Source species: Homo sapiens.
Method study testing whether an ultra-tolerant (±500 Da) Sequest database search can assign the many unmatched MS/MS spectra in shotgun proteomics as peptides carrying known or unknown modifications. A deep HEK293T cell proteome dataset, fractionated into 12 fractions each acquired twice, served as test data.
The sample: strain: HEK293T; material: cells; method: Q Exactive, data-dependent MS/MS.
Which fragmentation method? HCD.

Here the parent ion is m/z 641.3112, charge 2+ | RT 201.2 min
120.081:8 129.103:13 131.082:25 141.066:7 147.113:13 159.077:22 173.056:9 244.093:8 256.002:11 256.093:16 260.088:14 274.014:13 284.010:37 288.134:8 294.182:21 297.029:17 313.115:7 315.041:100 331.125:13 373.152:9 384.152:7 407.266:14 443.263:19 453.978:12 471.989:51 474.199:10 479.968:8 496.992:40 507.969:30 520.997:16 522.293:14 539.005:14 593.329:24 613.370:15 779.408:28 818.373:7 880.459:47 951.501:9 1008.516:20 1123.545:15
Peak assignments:
y1 147.113
y2 294.182
y3 407.266
y4 522.293
y5 593.329
y6 779.408
y7 880.459
y8 951.501
y9 1008.516
y10 1123.545
b2 159.077
b4 331.125
y1-H2O 129.103
b2-H2O 141.066
b3-H2O 256.093
b4-H2O 313.115
b5-H2O 384.152
a2 131.082
int DG 173.056
int DGA 244.093
int SDG 260.088
int TW 288.134
int WAD 373.152
int TWAD 474.199
F immonium 120.081
Peptide call: ASDGATWADIFK
Est. probability: 0.99
Mods: none; Formula: C58H84N14O19; Backbone bonds with an ion: 10 of 11; Protein match: Putative phospholipase B-like 2 (PLBD2, Q8NHP8); Position in protein: 356-367; Protein's organism: Homo sapiens; Measured neutral mass: 1280.608 Da; Stretches of unproven order: A1-S2